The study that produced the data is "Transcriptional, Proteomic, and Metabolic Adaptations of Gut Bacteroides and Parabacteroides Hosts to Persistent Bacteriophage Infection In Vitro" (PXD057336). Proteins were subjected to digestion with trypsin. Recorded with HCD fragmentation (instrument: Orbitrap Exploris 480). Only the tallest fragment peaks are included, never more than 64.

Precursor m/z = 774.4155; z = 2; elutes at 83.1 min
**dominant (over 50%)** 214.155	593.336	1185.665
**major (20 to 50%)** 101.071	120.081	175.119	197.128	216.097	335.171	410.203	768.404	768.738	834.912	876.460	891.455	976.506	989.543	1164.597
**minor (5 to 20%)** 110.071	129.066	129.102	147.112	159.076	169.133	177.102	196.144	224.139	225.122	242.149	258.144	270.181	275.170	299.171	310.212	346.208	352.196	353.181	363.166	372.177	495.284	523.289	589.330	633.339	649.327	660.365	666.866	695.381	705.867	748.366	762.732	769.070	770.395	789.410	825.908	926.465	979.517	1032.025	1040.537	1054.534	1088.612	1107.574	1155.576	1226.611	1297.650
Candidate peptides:
1. SAGFPVIKDLMVDR - 99%
PTMs: none
Chemical formula: C69H114N18O20S
Calculated mass: 1546.8177 Da
Error: -0.8 ppm
Backbone bonds with an ion: 9 of 13
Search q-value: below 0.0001
Neutral mass: 1546.816 Da
Order taken from the database: S1-A2, L10-D13
Ion assignments:
- imm F, 120.08
- b2, 159.08
- y1, 175.12
- b3, 216.10
- internal PVI, 310.21
- a4, 335.17
- b4, 363.17
- y10(2+), 593.34
- y5, 633.34
- y11(2+), 666.87
- y12(2+), 695.38
- y6, 748.37
- y7, 876.46
- y8, 989.54
- y9, 1088.61
- y10, 1185.67
Likely also present: QIQGLIEELAATQHEAGSVAQK, 3+, precursor 774.41. Ions: y1 147.11, b2 242.15, y2 275.17, y3 346.21, y6 589.33, y7 660.37, y8 789.41, y9 926.47, y11 1155.58, y12 1226.61, y13 1297.65